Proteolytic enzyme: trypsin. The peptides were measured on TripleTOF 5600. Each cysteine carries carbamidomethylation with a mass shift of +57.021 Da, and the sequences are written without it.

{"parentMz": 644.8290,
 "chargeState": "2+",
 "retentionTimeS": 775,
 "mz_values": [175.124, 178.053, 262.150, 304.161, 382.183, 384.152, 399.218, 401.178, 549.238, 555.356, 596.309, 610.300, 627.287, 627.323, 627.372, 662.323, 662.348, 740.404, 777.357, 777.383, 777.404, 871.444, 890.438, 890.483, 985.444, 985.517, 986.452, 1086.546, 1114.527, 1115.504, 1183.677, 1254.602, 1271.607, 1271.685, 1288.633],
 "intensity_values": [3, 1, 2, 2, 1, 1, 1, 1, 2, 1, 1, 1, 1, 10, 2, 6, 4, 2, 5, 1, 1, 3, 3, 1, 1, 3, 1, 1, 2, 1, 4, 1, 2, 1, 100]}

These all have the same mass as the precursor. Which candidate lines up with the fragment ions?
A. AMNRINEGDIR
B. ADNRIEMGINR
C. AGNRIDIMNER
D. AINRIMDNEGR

Answer: C
The matched b and y ions number 2 for A, 1 for B, 9 for C and 1 for D.

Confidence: highly likely, 90%
Annotated peaks:
ion	m/z
y(2)	304.161
b(4)-NH3	382.183
y(3)-NH3	401.178
y(4)	549.238
b(6)-NH3	610.300
b(6)	627.323
y(5)	662.323
b(7)	740.404
y(6)	777.357
b(8)	871.444
y(7)	890.438
b(10)	1114.527
precursor	1288.633